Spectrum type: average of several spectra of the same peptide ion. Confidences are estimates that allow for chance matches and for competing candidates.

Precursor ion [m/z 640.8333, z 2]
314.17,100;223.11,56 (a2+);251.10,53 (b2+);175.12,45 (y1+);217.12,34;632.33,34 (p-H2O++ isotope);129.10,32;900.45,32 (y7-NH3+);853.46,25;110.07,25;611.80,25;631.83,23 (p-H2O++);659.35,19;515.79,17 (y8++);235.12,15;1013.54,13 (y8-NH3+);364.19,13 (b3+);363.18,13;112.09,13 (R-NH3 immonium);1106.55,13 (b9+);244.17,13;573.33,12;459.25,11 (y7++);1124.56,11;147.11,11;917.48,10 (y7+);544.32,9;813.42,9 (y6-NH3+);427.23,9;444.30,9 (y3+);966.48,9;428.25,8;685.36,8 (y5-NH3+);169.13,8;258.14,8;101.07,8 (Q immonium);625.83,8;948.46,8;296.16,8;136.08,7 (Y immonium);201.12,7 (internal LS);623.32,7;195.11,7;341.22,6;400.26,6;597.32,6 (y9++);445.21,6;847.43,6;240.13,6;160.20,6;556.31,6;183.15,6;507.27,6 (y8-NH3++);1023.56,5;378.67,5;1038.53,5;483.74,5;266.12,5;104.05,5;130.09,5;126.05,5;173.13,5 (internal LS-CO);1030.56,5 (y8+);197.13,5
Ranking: {"SYLSQEEIRR": "confident, 99%"}
Elemental formula: C54H89N17O19 | Explained intensity: 44% | Cleavages seen: 5 of 9

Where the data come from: Derived from Escherichia coli. MS/MS fragmentation: HCD.